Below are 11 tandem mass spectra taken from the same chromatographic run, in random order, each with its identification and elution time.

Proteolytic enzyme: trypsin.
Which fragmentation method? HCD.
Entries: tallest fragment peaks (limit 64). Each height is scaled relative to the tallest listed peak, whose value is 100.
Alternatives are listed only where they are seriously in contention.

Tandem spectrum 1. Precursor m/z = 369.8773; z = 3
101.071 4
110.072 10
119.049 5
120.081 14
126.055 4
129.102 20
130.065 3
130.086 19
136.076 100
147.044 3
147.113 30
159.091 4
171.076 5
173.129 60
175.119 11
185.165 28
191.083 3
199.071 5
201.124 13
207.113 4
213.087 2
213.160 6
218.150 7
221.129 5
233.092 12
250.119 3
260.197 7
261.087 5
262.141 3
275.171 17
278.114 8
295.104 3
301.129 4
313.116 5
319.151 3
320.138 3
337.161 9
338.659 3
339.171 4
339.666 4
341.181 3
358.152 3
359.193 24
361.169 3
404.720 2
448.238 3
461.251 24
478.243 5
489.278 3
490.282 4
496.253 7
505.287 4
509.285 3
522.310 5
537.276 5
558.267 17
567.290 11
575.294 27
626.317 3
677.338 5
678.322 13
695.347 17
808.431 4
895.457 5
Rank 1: VLSIQAHPDK [0.99]
Explained peaks: 147.113 is y1; 262.141 is y2; 359.193 is y3; 496.253 is y4; 567.290 is y5; 695.347 is y6; 808.431 is y7; 404.720 is y7²⁺; 895.457 is y8; 448.238 is y8²⁺; 213.160 is b2; 129.102 is y1-H2O; 130.086 is y1-NH3; 341.181 is y3-H2O; 478.243 is y4-H2O; 677.338 is y6-H2O; 678.322 is y6-NH3; 339.171 is y6-H2O²⁺; 339.666 is y6-NH3²⁺; 185.165 is a2; 337.161 is int QAH; 101.071 is immonium Q; 110.072 is immonium H
Recorded at 41.2 min

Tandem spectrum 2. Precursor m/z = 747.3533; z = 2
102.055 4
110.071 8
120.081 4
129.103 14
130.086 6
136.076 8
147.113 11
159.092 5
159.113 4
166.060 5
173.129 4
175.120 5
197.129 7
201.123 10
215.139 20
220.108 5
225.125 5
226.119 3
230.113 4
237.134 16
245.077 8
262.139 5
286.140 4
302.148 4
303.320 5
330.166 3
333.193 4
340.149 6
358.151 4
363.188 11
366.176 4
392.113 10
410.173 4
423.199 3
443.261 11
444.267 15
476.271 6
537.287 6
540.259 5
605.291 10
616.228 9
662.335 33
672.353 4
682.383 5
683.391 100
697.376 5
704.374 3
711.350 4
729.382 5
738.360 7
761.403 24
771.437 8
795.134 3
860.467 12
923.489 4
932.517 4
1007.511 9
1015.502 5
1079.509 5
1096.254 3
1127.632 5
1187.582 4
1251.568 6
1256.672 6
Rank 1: ELDEM(ox)VVGEITDK [0.99]
Explained peaks: 147.113 is y1; 262.139 is y2; 363.188 is y3; 476.271 is y4; 662.335 is y6; 761.403 is y7; 860.467 is y8; 1007.511 is y9; 1251.568 is y11; 129.103 is y1-H2O; 130.086 is y1-NH3; 1187.582 is y11-CH4SO; 225.125 is b2-H2O; 340.149 is b3-H2O; 616.228 is b5-H2O; 102.055 is a1; 215.139 is a2; 330.166 is a3; 738.360 is parent-H2O²⁺; 286.140 is int VGE; 392.113 is int DEM(ox)
Recorded at 85.8 min

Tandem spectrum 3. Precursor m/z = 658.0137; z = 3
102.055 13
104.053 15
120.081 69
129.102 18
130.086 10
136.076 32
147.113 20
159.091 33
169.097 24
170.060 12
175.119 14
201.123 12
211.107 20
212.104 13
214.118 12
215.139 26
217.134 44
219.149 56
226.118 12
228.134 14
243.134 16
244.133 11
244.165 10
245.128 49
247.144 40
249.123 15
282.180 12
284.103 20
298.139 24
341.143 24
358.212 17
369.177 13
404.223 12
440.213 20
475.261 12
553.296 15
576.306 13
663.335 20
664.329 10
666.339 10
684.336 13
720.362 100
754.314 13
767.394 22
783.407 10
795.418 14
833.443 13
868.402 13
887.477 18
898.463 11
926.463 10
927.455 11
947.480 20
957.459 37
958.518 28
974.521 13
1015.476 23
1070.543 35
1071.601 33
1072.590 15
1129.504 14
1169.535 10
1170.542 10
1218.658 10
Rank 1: LEPNEVLMVNIGSTATGAR [0.98]
Explained peaks: 175.119 is y1; 404.223 is y4; 475.261 is y5; 576.306 is y6; 663.335 is y7; 720.362 is y8; 833.443 is y9; 947.480 is y10; 243.134 is b2; 795.418 is b7; 926.463 is b8; 664.329 is b6-H2O; 215.139 is a2; 898.463 is a8; 341.143 is int EPN; 440.213 is int PNEV; 553.296 is int PNEVL; 684.336 is int PNEVLM; 102.055 is immonium E; 104.053 is immonium M
Recorded at 105.6 min

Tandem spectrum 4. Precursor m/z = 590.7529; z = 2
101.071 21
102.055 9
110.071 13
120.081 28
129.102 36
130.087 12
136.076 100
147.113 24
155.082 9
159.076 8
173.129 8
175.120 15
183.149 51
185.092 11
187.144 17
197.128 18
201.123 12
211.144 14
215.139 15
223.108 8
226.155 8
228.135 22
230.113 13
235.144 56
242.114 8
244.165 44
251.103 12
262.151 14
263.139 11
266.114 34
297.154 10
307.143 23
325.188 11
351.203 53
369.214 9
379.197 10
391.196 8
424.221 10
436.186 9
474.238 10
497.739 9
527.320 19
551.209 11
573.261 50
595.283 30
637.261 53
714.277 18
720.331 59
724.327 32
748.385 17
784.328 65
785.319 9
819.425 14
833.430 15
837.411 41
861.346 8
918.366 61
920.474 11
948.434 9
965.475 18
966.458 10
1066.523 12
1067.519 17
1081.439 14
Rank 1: VYGFYDEC(cam)K [0.99]
Explained peaks: 147.113 is y1; 307.143 is y2; 436.186 is y3; 551.209 is y4; 714.277 is y5; 861.346 is y6; 918.366 is y7; 1081.439 is y8; 263.139 is b2; 129.102 is y1-H2O; 130.087 is y1-NH3; 235.144 is a2; 102.055 is immonium E; 120.081 is immonium F; 136.076 is immonium Y
Recorded at 68.2 min

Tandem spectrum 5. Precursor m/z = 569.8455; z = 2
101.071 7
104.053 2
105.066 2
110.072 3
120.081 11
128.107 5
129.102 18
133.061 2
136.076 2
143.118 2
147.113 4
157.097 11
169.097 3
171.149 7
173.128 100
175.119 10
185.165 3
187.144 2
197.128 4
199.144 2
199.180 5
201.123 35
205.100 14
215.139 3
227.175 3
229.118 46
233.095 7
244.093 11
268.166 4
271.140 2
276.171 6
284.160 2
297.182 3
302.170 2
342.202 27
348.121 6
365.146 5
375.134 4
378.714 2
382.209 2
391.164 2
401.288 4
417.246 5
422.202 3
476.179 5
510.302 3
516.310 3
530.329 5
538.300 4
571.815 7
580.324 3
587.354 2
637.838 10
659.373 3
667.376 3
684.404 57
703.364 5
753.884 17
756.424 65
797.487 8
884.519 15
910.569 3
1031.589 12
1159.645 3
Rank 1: DLLIPAVNGVK [0.99]
Explained peaks: 147.113 is y1; 417.246 is y4; 516.310 is y5; 587.354 is y6; 684.404 is y7; 797.487 is y8; 910.569 is y9; 229.118 is b2; 342.202 is b3; 129.102 is y1-H2O; 667.376 is y7-NH3; 201.123 is a2; 268.166 is int PAV; 271.140 is int VNG; 382.209 is int PAVN; 538.300 is int PAVNGV
Recorded at 99.2 min

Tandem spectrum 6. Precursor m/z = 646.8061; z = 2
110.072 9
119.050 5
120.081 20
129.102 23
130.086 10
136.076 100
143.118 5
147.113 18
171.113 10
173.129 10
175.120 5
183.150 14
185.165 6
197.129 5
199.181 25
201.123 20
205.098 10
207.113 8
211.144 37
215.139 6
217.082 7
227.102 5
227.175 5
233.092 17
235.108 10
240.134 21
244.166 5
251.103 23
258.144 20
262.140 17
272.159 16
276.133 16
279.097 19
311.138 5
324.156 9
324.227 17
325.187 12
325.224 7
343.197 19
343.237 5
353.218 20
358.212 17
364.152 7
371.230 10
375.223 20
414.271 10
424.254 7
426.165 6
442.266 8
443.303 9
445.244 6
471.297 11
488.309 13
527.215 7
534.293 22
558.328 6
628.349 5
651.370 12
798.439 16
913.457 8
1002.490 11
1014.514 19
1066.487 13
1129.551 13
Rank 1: YDTDFYILDK [0.99]
Explained peaks: 147.113 is y1; 262.140 is y2; 375.223 is y3; 488.309 is y4; 651.370 is y5; 798.439 is y6; 913.457 is y7; 1014.514 is y8; 1129.551 is y9; 279.097 is b2; 129.102 is y1-H2O; 130.086 is y1-NH3; 251.103 is a2; 364.152 is int TDF; 426.165 is int DFY; 527.215 is int TDFY; 120.081 is immonium F; 136.076 is immonium Y
Recorded at 98.8 min

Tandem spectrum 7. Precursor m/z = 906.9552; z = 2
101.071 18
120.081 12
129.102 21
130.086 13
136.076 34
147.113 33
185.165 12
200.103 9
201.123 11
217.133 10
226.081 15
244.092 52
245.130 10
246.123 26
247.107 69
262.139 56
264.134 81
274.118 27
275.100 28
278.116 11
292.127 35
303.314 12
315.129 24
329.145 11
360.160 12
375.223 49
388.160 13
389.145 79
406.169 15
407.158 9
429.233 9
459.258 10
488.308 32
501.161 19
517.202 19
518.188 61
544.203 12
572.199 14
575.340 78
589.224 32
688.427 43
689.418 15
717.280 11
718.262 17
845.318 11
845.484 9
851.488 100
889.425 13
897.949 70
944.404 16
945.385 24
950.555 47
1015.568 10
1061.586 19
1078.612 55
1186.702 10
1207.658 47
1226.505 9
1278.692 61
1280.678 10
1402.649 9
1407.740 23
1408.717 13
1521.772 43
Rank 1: QYNEAEQVYLSLLDK [0.99]
Explained peaks: 147.113 is y1; 262.139 is y2; 375.223 is y3; 488.308 is y4; 575.340 is y5; 688.427 is y6; 851.488 is y7; 950.555 is y8; 1078.612 is y9; 1207.658 is y10; 1278.692 is y11; 1407.740 is y12; 1521.772 is y13; 292.127 is b2; 406.169 is b3; 129.102 is y1-H2O; 130.086 is y1-NH3; 1061.586 is y9-NH3; 274.118 is b2-H2O; 275.100 is b2-NH3; 388.160 is b3-H2O; 389.145 is b3-NH3; 517.202 is b4-H2O; 518.188 is b4-NH3; 589.224 is b5-NH3; 717.280 is b6-H2O; 718.262 is b6-NH3; 944.404 is b8-H2O; 101.071 is a1; 264.134 is a2; 897.949 is parent-H2O²⁺; 201.123 is int LS; 226.081 is int NE-H2O; 244.092 is int NE; 278.116 is int YN; 315.129 is int NEA; 329.145 is int AEQ; 407.158 is int YNE; 429.233 is int SLLD; 136.076 is immonium Y
Recorded at 115.0 min

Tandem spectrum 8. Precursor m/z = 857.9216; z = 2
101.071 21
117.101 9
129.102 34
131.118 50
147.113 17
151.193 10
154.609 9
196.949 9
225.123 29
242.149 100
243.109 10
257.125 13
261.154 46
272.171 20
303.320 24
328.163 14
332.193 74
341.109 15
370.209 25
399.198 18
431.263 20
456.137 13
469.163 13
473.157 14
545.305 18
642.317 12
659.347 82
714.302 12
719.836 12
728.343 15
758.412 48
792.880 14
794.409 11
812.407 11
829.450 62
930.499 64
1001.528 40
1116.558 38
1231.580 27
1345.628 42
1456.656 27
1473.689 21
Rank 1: LQQNDDATAVNNVANK [0.99]
Explained peaks: 147.113 is y1; 261.154 is y2; 332.193 is y3; 431.263 is y4; 545.305 is y5; 659.347 is y6; 758.412 is y7; 829.450 is y8; 930.499 is y9; 1001.528 is y10; 1116.558 is y11; 1231.580 is y12; 1345.628 is y13; 1473.689 is y14; 242.149 is b2; 370.209 is b3; 714.302 is b6; 129.102 is y1-H2O; 642.317 is y6-NH3; 1456.656 is y14-NH3; 728.343 is y14-H2O²⁺; 225.123 is b2-NH3; 243.109 is int QN; 257.125 is int QQ; 328.163 is int VNN; 399.198 is int AVNN; 473.157 is int QNDD; 101.071 is immonium Q
Recorded at 48.6 min

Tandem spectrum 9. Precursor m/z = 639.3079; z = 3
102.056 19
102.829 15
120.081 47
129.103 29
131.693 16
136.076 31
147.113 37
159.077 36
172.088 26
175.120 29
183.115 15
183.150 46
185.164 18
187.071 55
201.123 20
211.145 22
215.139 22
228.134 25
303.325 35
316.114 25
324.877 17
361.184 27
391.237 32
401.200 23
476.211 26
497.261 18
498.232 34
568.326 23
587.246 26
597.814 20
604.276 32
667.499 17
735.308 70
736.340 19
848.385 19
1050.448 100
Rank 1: GEELINPISDLMQDADR [0.99]
Explained peaks: 175.120 is y1; 361.184 is y3; 476.211 is y4; 604.276 is y5; 735.308 is y6; 848.385 is y7; 1050.448 is y9; 187.071 is b2; 316.114 is b3; 172.088 is y3-H2O²⁺; 587.246 is y5-NH3; 159.077 is a2; 183.115 is int IS-H2O; 183.150 is int PI-CO; 201.123 is int IS; 211.145 is int PI; 228.134 is int IN; 102.056 is immonium E
Recorded at 124.6 min

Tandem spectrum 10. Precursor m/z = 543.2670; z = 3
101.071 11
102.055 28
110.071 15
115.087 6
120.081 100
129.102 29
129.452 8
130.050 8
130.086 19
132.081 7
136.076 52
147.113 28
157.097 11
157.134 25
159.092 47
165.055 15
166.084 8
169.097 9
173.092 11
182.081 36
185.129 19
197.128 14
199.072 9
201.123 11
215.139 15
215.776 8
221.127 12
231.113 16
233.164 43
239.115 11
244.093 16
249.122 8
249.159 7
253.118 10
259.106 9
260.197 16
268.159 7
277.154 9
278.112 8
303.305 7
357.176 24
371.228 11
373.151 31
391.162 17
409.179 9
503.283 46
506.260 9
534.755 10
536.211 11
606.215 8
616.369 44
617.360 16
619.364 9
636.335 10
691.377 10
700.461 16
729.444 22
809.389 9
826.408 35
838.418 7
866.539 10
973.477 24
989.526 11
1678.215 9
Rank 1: EFNYSEELIDQLK [0.99]
Explained peaks: 147.113 is y1; 260.197 is y2; 503.283 is y4; 616.369 is y5; 729.444 is y6; 391.162 is b3; 129.102 is y1-H2O; 130.086 is y1-NH3; 371.228 is y3-NH3; 259.106 is b2-H2O; 373.151 is b3-H2O; 536.211 is b4-H2O; 102.055 is a1; 249.122 is a2; 357.176 is int IDQ; 101.071 is immonium Q; 120.081 is immonium F; 136.076 is immonium Y
Recorded at 110.2 min

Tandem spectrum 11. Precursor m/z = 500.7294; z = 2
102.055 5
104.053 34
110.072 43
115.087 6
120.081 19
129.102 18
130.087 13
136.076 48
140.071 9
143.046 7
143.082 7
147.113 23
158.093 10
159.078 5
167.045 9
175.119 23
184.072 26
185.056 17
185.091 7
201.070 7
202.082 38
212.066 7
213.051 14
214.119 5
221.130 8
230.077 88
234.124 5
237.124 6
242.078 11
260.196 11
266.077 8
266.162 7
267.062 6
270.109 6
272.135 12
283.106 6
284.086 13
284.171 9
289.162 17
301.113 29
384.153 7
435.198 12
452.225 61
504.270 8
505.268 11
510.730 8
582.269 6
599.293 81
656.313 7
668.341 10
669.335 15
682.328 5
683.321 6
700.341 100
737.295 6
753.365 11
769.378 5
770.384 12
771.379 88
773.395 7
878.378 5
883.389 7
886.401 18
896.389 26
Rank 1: NDATFYNR [0.99]
Explained peaks: 175.119 is y1; 289.162 is y2; 452.225 is y3; 599.293 is y4; 700.341 is y5; 771.379 is y6; 886.401 is y7; 230.077 is b2; 301.113 is b3; 158.093 is y1-NH3; 272.135 is y2-NH3; 435.198 is y3-NH3; 582.269 is y4-NH3; 682.328 is y5-H2O; 683.321 is y5-NH3; 753.365 is y6-H2O; 212.066 is b2-H2O; 213.051 is b2-NH3; 283.106 is b3-H2O; 284.086 is b3-NH3; 384.153 is b4-H2O; 202.082 is a2; 120.081 is immonium F; 136.076 is immonium Y
Recorded at 44.4 min